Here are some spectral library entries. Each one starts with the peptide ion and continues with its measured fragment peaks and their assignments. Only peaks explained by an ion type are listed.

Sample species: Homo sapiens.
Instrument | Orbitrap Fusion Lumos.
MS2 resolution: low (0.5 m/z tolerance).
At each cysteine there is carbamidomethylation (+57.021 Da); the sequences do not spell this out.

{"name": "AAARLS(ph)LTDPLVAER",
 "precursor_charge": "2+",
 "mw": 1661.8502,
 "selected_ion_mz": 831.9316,
 "msms": {"175.1": [5, "y1"], "370.3": [3, "b4"], "375.3": [2, "y3"], "483.3": [2, "b5"], "552.3": [4, "b6-H3PO4"], "665.4": [2, "b7-H3PO4"], "684.4": [34, "y6"], "685.3": [2, "y6 iso1"], "783.0": [100, "parent-H3PO4²⁺"], "881.5": [20, "b9-H3PO4"], "979.6": [5, "b9"], "1013.7": [3, "y9"], "1091.7": [2, "b11-H3PO4"]}}
Conf.: confident, 99%

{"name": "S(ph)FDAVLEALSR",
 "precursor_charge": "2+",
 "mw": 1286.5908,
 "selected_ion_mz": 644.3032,
 "msms": {"120.1": [9, "immonium F"], "175.1": [7, "y1"], "217.3": [8, "b2-H3PO4"], "262.1": [9, "y2"], "315.2": [10, "b2"], "332.2": [68, "b3-H3PO4"], "375.3": [20, "y3"], "403.3": [47, "b4-H3PO4"], "430.2": [16, "b3"], "446.3": [30, "y4"], "501.2": [14, "b4"], "502.3": [19, "b5-H3PO4"], "575.3": [31, "y5"], "595.4": [23, "parent-H3PO4²⁺"], "615.3": [9, "b6-H3PO4"], "688.4": [100, "y6"], "787.5": [45, "y7"], "858.6": [62, "y8"], "973.7": [22, "y9"]}}
Conf.: confident, 99%

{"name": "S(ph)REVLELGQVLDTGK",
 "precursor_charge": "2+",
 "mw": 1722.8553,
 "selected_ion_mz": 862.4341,
 "msms": {"129.1": [6, "y1-H2O"], "147.2": [4, "y1"], "204.2": [6, "y2"], "226.2": [3, "b2-H3PO4"], "305.2": [11, "y3"], "355.2": [3, "b3-H3PO4"], "420.2": [7, "y4"], "533.3": [6, "y5"], "567.3": [2, "b5-H3PO4"], "696.3": [4, "b6-H3PO4"], "779.0": [3, "y14²⁺"], "809.6": [5, "b7-H3PO4"], "813.5": [100, "parent-H3PO4²⁺"], "994.6": [5, "b9-H3PO4"], "1041.6": [3, "y10-H2O"], "1093.7": [5, "b10-H3PO4"], "1206.7": [4, "b11-H3PO4"], "1321.9": [8, "b12-H3PO4"]}}
Conf.: confident, 99%